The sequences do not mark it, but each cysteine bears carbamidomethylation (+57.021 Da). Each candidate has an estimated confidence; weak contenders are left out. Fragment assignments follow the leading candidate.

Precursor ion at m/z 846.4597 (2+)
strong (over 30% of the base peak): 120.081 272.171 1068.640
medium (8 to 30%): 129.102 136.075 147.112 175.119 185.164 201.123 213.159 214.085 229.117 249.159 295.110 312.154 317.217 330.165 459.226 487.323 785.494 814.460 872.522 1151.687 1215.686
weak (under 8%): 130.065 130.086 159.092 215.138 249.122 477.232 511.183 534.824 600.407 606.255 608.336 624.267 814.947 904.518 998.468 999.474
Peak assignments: 147.11 y1, 317.22 y3, 487.32 y5, 600.41 y6, 785.49 y8, 872.52 y9, 1068.64 y11, 534.82 y11++, 1215.69 y12, 608.34 y12++, 229.12 b2, 330.17 b3, 477.23 b4, 624.27 b5, 129.10 y1-H2O, 130.09 y1-NH3, 312.15 b3-H2O, 459.23 b4-H2O, 606.26 b5-H2O, 201.12 a2, 814.46 parent-CH4SO++, 215.14 int. LT, 249.12 int. TF, 295.11 int. FM[Oxidation], 120.08 Imm-F
Leading candidate: DLTFM[Oxidation]PVSGQLGIGLK
Assignment confidence: 99%
Theoretical neutral mass: 1690.8964 Da
Mass error: +5.0 ppm
Matched intensity: 68%
Order not shown by the fragments: D1-L2, P6-V7, G9-Q10, G12-I13, G14-L15

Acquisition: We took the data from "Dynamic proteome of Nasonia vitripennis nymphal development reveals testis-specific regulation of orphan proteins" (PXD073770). The sample was obtained from Nasonia vitripennis. Protease used: trypsin. Instrument: Q Exactive HF.